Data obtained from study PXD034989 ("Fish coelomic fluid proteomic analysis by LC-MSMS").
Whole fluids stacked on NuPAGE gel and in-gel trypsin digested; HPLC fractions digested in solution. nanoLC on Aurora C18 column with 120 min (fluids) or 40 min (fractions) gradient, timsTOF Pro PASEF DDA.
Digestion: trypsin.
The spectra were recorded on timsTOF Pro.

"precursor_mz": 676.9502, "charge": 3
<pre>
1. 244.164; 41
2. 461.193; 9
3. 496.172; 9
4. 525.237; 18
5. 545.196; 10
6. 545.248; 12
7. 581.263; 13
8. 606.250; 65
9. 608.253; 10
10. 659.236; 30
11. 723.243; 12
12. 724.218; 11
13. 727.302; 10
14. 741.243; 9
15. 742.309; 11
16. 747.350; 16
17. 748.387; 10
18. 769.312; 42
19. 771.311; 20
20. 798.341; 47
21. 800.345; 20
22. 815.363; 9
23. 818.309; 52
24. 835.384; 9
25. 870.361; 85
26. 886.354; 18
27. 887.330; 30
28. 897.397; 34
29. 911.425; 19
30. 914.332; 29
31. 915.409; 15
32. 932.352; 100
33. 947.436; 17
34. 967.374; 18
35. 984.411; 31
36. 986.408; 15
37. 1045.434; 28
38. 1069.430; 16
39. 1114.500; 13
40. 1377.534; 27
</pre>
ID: SWYHDENINTYC(cam)SDPK, probability 0.90
Modifications: carbamidomethylation on C12
Precursor mass error: -1.6 ppm
Explained intensity: 51%
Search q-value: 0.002
Annotated peaks:
<pre>
1. 244.164; 41 = y2+
2. 461.193; 9 = ?
3. 496.172; 9 = ?
4. 525.237; 18 = ?
5. 545.196; 10 = int. YHDE
6. 545.248; 12 = ?
7. 581.263; 13 = ?
8. 606.250; 65 = y5+
9. 608.253; 10 = ?
10. 659.236; 30 = ?
11. 723.243; 12 = ?
12. 724.218; 11 = ?
13. 727.302; 10 = ?
14. 741.243; 9 = ?
15. 742.309; 11 = ?
16. 747.350; 16 = ?
17. 748.387; 10 = ?
18. 769.312; 42 = y6+
19. 771.311; 20 = ?
20. 798.341; 47 = ?
21. 800.345; 20 = ?
22. 815.363; 9 = ?
23. 818.309; 52 = b6+
24. 835.384; 9 = ?
25. 870.361; 85 = y7+
26. 886.354; 18 = ?
27. 887.330; 30 = ?
28. 897.397; 34 = ?
29. 911.425; 19 = ?
30. 914.332; 29 = b7-H2O+
31. 915.409; 15 = ?
32. 932.352; 100 = b7+
33. 947.436; 17 = ?
34. 967.374; 18 = y8-NH3+
35. 984.411; 31 = y8+
36. 986.408; 15 = ?
37. 1045.434; 28 = b8+
38. 1069.430; 16 = ?
39. 1114.500; 13 = ?
40. 1377.534; 27 = ?
</pre>